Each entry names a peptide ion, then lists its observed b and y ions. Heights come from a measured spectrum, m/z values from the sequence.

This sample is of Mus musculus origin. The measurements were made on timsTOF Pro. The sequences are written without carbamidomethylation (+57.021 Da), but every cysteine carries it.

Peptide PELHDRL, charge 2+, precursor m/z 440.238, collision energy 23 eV
340.187(15.4) "b3"
403.230(29.8) "y3"
477.246(17.1) "b4"
540.289(100.0) "y4"
592.273(6.0) "b5"
653.373(83.0) "y5"
782.416(50.5) "y6"

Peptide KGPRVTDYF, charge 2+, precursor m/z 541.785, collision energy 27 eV
329.150(35.0) "y2"
439.278(18.6) "b4"
444.177(24.3) "y3"
538.346(22.1) "b5"
639.394(25.7) "b6"
644.293(24.3) "y5"
754.421(100.0) "b7"
800.394(32.3) "y6"
897.446(24.8) "y7"
917.484(39.4) "b8"
954.468(37.2) "y8"

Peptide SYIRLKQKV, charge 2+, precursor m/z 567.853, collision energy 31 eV
364.187(22.3) "b3"
374.240(25.1) "y3"
502.335(22.8) "y4"
520.288(43.1) "b4"
615.419(27.0) "y5"
633.372(32.7) "b5"
761.467(78.7) "b6"
771.520(31.8) "y6"
884.604(32.7) "y7"
889.525(100.0) "b7"
1017.620(4.3) "b8"
1047.667(16.1) "y8"

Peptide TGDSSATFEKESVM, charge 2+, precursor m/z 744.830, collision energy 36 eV
336.159(46.6) "y3"
361.135(87.5) "b4"
448.167(67.0) "b5"
465.201(64.8) "y4"
519.205(97.7) "b6"
593.296(78.4) "y5"
620.252(56.8) "b7"
722.339(89.8) "y6"
767.321(100.0) "b8"
869.407(98.9) "y7"
896.363(33.0) "b9"
970.455(84.1) "y8"
1041.492(79.5) "y9"

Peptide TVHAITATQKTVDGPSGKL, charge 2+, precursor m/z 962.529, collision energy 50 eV
338.182(36.7) "b3"
409.219(96.2) "b4"
501.303(67.1) "y5"
522.303(67.1) "b5"
558.325(94.9) "y6"
623.351(54.4) "b6"
673.352(100.0) "y7"
694.388(50.6) "b7"
772.420(84.8) "y8"
795.436(50.6) "b8"
873.468(86.1) "y9"
923.495(74.7) "b9"
1001.563(48.1) "y10"
1051.589(22.8) "b10"

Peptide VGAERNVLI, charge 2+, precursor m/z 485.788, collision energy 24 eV
513.278(44.0) "b5"
614.398(69.0) "y5"
627.321(98.0) "b6"
726.389(29.0) "b7"
814.478(61.0) "y7"
839.473(100.0) "b8"
871.500(48.0) "y8"

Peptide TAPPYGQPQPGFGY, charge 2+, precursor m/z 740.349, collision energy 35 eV
386.171(16.3) "y3"
530.261(10.2) "b5"
540.245(100.0) "y5"
587.282(8.8) "b6"
668.304(13.4) "y6"
715.341(21.2) "b7"
765.357(14.8) "y7"
812.394(33.2) "b8"
893.415(11.7) "y8"
940.452(22.6) "b9"
950.437(23.0) "y9"
1037.505(23.0) "b10"
1094.526(8.5) "b11"

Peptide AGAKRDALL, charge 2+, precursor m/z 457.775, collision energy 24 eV
328.198(38.5) "b4"
484.299(33.1) "b5"
587.351(32.0) "y5"
599.326(42.0) "b6"
670.363(100.0) "b7"
715.446(46.1) "y6"
783.447(40.2) "b8"
786.483(32.5) "y7"
843.505(27.2) "y8"

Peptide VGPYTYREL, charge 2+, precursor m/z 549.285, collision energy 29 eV
417.213(7.9) "b4"
417.246(12.0) "y3"
518.261(11.2) "b5"
580.309(42.9) "y4"
681.324(18.3) "b6"
681.357(100.0) "y5"
837.425(10.9) "b7"
844.420(85.7) "y6"
941.473(29.2) "y7"
966.468(9.5) "b8"
998.494(46.7) "y8"

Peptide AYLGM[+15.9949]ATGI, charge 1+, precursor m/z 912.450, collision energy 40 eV
405.213(40.2) "b4"
508.244(54.3) "y5"
552.249(100.0) "b5"
565.265(32.6) "y6"
623.286(55.4) "b6"
678.349(65.2) "y7"
724.333(47.8) "b7"
781.355(65.2) "b8"

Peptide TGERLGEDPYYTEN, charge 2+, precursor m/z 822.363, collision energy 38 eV
363.151(63.8) "y3"
444.220(95.0) "b4"
526.214(27.5) "y4"
557.304(100.0) "b5"
743.368(82.5) "b7"
786.330(91.3) "y6"
858.395(37.5) "b8"
901.357(63.8) "y7"
955.448(52.5) "b9"

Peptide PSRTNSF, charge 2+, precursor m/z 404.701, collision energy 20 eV
341.193(7.5) "b3"
367.161(15.3) "y3"
442.241(17.6) "b4"
468.209(4.6) "y4"
556.284(52.8) "b5"
624.310(24.8) "y5"
643.316(47.6) "b6"
711.342(100.0) "y6"

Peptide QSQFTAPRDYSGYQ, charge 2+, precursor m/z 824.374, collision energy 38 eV
310.140(62.3) "y2"
344.156(38.5) "b3"
367.161(75.4) "y3"
454.193(52.4) "y4"
491.225(56.5) "b4"
592.273(22.9) "b5"
663.310(15.6) "b6"
760.362(18.0) "b7"
985.437(50.0) "y8"
1056.474(100.0) "y9"